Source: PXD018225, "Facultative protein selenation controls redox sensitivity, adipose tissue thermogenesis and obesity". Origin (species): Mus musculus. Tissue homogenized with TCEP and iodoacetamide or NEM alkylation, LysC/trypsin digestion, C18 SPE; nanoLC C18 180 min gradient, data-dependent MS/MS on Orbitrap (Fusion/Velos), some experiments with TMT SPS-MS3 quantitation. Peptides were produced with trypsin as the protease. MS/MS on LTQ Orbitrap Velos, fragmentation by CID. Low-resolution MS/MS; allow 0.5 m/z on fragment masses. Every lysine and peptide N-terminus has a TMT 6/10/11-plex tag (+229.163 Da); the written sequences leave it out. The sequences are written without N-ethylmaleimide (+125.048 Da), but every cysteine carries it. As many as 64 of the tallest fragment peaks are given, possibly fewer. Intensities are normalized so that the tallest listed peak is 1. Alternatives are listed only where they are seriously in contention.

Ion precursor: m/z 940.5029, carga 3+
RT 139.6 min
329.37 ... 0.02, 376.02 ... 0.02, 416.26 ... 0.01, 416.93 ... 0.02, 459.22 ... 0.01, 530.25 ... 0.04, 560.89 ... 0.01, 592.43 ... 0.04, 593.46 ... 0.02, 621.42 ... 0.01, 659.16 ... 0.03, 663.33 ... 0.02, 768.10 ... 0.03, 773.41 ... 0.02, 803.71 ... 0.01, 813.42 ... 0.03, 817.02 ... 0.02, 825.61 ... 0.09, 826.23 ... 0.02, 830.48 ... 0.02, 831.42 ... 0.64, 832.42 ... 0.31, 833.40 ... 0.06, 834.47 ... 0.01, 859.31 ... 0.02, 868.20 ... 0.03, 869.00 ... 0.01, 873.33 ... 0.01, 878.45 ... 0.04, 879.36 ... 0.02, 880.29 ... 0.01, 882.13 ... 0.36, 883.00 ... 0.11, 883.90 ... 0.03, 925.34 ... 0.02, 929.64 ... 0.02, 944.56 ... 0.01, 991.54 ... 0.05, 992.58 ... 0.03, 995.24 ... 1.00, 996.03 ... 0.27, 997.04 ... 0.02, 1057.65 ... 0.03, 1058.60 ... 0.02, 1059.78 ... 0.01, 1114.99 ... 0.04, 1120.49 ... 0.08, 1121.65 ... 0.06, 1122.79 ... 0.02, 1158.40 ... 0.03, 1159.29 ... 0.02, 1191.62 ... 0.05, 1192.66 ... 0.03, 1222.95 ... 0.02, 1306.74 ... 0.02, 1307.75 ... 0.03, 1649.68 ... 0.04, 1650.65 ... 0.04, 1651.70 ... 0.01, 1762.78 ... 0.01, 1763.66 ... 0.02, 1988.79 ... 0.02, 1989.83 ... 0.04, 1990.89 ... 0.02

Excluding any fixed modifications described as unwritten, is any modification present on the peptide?
Negative.

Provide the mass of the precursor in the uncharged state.
That works out to 2818.487 Da: (m/z − 1.00728) × 3.

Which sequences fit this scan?
VYEGSILEADCDILIPAASEK - 0.99

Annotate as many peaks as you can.
b1 (329.37) | y3 (592.43) | y4 (663.33) | b11²⁺ (768.10) | y6-H2O (813.42) | b12²⁺ (825.61) | y6 (831.42) | y6 13C (832.42) | b6 (878.45) | b6 13C (879.36) | b13²⁺ (882.13) | y7 (944.56) | b7 (991.54) | b7 13C (992.58) | b15²⁺ (995.24) | y8 (1057.65) | y8 13C (1058.60) | b8 (1120.49) | b8 13C (1121.65) | b9 (1191.62) | b9 13C (1192.66) | b10 (1306.74) | b12 (1649.68) | b12 13C (1650.65) | b13 (1762.78)

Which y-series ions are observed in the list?
y3, y4, y6, y7 and y8.

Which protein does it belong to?
Glutamate dehydrogenase 1, mitochondrial (Glud1, P26443), residues 366 to 386.

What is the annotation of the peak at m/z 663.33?
The annotation at m/z 663.33 is y4, which stands for the last 4 residues (ASEK), charge 1+.